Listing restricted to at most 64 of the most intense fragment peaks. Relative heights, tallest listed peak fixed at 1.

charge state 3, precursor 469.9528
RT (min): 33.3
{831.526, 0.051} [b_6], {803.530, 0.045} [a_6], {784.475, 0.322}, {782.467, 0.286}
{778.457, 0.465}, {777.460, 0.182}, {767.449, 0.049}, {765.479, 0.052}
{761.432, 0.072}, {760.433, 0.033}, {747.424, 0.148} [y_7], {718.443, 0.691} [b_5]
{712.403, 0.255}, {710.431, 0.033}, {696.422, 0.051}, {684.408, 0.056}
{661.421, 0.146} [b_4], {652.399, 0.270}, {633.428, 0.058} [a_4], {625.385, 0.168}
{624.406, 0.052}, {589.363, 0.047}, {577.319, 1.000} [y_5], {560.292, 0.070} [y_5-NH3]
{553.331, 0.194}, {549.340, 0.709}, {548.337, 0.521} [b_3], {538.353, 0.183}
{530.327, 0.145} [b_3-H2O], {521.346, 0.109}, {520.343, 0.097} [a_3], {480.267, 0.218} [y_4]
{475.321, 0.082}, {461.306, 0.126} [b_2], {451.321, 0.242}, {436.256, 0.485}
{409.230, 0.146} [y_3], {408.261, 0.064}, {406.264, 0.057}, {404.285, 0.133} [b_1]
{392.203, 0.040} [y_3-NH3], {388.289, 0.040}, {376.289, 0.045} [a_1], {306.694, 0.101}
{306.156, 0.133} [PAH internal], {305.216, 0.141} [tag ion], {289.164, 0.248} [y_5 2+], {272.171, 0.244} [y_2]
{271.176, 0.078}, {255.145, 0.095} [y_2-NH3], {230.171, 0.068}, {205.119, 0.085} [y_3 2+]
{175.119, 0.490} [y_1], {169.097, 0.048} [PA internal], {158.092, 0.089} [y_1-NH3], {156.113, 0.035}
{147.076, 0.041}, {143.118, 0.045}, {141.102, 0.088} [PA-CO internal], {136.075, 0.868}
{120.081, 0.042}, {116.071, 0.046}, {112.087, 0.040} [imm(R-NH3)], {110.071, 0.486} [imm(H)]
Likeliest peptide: [TMTpro]-VGSLGLPAHPR - 0.99
Mods: a TMTpro tag on the N-terminus; Formula: C57[13C]7H107N17[15N]2O16; Monoisotopic mass: 1406.8319 Da; Precursor error: +3.3 ppm; Matched intensity: 50%; Cleavages seen: 10 of 10; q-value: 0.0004; Source protein: Golgin subfamily A member 3 (GOLGA3, Q08378); Protein positions: 223-233; Taxon: Homo sapiens; Neutral mass: 1406.837 Da

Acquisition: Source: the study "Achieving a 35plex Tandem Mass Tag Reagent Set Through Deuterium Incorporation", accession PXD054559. The sample under study is from Homo sapiens. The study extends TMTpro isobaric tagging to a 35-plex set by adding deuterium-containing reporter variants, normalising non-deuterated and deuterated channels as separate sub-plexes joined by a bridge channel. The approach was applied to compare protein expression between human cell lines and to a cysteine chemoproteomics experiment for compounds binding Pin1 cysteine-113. Conditions of this sample: material: cells. Enzyme: trypsin. The fragmentation method was HCD.